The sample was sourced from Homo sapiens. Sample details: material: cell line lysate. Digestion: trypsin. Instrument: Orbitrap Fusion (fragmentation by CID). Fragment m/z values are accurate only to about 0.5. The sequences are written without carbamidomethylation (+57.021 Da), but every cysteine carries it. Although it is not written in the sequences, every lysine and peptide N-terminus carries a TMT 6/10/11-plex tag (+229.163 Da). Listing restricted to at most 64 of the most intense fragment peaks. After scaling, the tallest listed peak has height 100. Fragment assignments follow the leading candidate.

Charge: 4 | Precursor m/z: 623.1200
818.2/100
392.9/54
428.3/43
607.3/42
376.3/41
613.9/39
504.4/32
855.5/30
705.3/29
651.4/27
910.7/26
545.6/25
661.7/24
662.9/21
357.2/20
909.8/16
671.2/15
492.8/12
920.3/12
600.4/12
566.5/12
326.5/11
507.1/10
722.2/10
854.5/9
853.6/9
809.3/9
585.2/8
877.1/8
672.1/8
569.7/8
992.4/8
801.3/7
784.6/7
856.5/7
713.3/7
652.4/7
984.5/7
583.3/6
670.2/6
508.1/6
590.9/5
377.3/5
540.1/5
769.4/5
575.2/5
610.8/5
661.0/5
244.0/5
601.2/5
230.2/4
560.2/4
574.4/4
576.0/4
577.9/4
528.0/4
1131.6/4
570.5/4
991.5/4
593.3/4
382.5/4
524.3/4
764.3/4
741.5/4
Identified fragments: 376.3 [y1]; 504.4 [y2]; 651.4 [y3]; 764.3 [y4]; 524.3 [y7(2+)]; 705.3 [y10(2+)]; 769.4 [y11(2+)]; 818.2 [y12(2+)]; 853.6 [y13(2+)]; 600.4 [b4]; 357.2 [b5(2+)]; 784.6 [b6]; 392.9 [b6(2+)]; 855.5 [b7]; 428.3 [b7(2+)]; 671.2 [b11(2+)]; 722.2 [b12(2+)]; 920.3 [b16(2+)]; 854.5 [b15-18(2+)]; 377.3 [y1 M+1]; 601.2 [b4 M+1]; 652.4 [y3 M+1]; 856.5 [b7 M+1]
Interpretation: SAVIIAAPQNFTPSVIFQK (confidence 99%)
Chemical formula: C111[13C]8H191N25[15N]2O30
Precursor error: +2.0 ppm
Explained intensity: 55%
Protein: AP-3 complex subunit beta-1 (AP3B1, O00203)
Protein positions: 1007-1025
Organism: Homo sapiens
Order not shown by the fragments: S1-I4, N10-F11, P13-V15